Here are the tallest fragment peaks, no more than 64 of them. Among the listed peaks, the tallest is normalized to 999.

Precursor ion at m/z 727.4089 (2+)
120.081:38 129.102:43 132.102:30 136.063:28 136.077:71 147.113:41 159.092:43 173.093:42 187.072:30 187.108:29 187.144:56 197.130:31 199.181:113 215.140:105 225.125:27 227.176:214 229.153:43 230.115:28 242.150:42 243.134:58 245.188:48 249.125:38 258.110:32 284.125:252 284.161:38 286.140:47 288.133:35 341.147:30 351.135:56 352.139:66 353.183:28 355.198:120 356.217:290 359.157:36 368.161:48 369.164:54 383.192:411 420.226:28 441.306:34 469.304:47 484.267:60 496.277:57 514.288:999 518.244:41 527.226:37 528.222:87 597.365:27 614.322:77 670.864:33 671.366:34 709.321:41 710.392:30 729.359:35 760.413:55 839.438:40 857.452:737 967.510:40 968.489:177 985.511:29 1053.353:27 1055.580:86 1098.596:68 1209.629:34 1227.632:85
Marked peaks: y1-H2O 129.102, y1 147.113, imm(W) 159.092, a2 199.181, b2 227.176, b3 356.217, y3 420.226, a4 441.306, b4 469.304, b5 597.365, y10++ 614.322, y11++ 670.864, y11++ 13C 671.366, y7-H2O 839.438, y7 857.452, y8-H2O 967.510, y8-NH3 968.489, y8 985.511, y9 1098.596, y10-H2O 1209.629, y10 1227.632
Rank 1: LLEIQPPKDWSK
Match confidence: 0.99
Modifications: none; Monoisotopic mass: 1452.7977 Da; Matched intensity: 39%; Protein match: Methylene-tetrahydrofolate reductase C terminal (SAMN02745219_00965, A0A1M6DLW0); Residues: 195-206

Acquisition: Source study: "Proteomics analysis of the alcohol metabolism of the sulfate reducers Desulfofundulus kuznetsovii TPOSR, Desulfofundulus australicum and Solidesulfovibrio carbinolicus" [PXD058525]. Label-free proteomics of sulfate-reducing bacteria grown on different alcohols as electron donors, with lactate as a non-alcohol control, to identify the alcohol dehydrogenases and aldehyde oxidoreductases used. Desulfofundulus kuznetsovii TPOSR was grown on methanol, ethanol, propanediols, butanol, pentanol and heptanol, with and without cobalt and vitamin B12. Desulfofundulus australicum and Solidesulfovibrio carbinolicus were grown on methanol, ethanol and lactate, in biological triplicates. Sample details: organism: Desulfofundulus kuznetsovii; strain: TPOSR; material: cells; genotype: wild type; treatment: electron donor: butanol; dose: 5 mM; medium: sulfate basal medium with cobalt and vitamin B12; time: mid-exponential phase; setting: 55 °C. Digestion: trypsin. Instrument: Orbitrap Exploris 480 (fragmentation by HCD).